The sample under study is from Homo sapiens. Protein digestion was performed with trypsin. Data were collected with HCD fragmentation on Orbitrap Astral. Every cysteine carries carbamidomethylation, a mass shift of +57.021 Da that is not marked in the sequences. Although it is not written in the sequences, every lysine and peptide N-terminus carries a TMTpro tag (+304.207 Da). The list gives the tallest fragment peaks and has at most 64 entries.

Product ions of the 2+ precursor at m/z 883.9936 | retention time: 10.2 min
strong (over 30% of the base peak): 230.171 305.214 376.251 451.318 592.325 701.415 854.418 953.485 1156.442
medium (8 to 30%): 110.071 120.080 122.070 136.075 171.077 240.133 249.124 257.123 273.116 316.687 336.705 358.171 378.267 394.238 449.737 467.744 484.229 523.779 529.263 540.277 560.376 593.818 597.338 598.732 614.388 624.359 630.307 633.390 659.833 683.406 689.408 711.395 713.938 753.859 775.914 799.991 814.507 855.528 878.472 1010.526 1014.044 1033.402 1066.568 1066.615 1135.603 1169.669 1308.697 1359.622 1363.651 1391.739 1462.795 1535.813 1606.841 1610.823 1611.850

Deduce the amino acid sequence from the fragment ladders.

The precursor appears at m/z 883.9936 with charge 2+; its neutral mass is 1765.973 Da.

For the y series, read from the C-terminus and start from water plus a proton (19.018):
y1 451.318: +432.300 = K(+304.21)
y2 614.388: +163.070 = Y
y3 701.415: +87.027 = S
y4 814.507: +113.092 = L/I
y(n) 1391.739: +577.232 = an unassigned stretch
Whole peptide (MH+) minus the last y ion: 375.24 = A with the terminal +304.21

The b-ion series, read from the N-terminus, with a start of 1.007 (one proton):
b1 376.251: +375.244 = A with the terminal +304.21
b3 592.325: +216.074 = maybe D + T, or E + S; order not shown
b5 854.418: +262.093 = maybe D + F, or M + M; order not shown
b6 953.485: +99.067 = V
b7 1066.568: +113.083 = L/I
From the end of the b ladder to the whole peptide (MH+, less water): 682.40 = an unassigned stretch

These steps get as far as A[216.074 Da][262.093 Da]VLSYK, leaving the gaps open. L stands for leucine or isoleucine, which have the same mass.

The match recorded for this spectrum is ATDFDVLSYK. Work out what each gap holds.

Gap 216.074 -> TD (216.075)
Gap 262.093 -> FD (262.095)
Calculated mass 1765.975 Da; observed 1765.973 Da.

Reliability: near certain
Fragment ions: 120.080: Imm-F | 136.075: Imm-Y | 305.214: tag ion | 376.251: b1 | 451.318: y1 | 592.325: b3 | 614.388: y2 | 683.406: y3-H2O | 701.415: y3 | 814.507: y4 | 854.418: b5 | 953.485: b6 | 1066.568: b7 | 1135.603: b8-H2O | 1391.739: y9